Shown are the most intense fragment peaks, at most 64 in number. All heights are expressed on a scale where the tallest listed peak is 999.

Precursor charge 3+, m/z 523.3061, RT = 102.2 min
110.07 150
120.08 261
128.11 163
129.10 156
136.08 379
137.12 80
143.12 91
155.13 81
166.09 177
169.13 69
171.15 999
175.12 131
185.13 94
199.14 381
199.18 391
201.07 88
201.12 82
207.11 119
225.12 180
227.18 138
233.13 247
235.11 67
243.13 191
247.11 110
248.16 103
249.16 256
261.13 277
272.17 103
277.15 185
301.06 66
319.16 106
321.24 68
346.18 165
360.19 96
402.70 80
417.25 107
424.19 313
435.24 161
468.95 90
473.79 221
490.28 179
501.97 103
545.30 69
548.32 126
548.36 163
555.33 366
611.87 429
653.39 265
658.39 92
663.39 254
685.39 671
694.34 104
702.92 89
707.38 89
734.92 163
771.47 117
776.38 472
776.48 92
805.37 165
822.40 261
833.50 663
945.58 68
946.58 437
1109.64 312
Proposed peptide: VVM[Oxidation]LYLGLDNIR[Label:13C(6)15N(4)]K[Label:13C(6)15N(2)]
Posterior probability: 99%
Competing matches: n/a
Modified residues: oxidation on M3, a heavy SILAC label on R12 and a heavy SILAC label on K13; Calculated mass: 1566.8923 Da; Matched intensity: 63%; Bonds covered: 11 of 12; Organism: Drosophila melanogaster; Precursor neutral mass: 1566.896 Da
Matched peaks:
  136.08 immonium Y
  137.12 y1-H2O
  155.13 y1
  171.15 a2
  199.14 b2
  233.13 internal-M[Oxidation]L-CO
  247.11 internal-VM[Oxidation]
  249.16 internal-LY-CO
  261.13 internal-M[Oxidation]L
  277.15 internal-LY
  321.24 y2
  346.18 b3
  360.19 internal-VM[Oxidation]L
  417.25 y7^2
  424.19 internal-M[Oxidation]LY
  473.79 y8^2
  490.28 y12^3
  501.97 precursor-CH4SO^3
  548.36 y4
  555.33 y9^2
  611.87 y10^2
  653.39 y11-CH4SO^2
  663.39 y5
  685.39 y11^2
  702.92 y12-CH4SO^2
  734.92 y12^2
  776.48 y6
  833.50 y7
  946.58 y8
  1109.64 y9

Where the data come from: organism=Drosophila melanogaster. Enzymatic digestion was performed using trypsin. Fragmentation: HCD; instrument: Q Exactive Plus.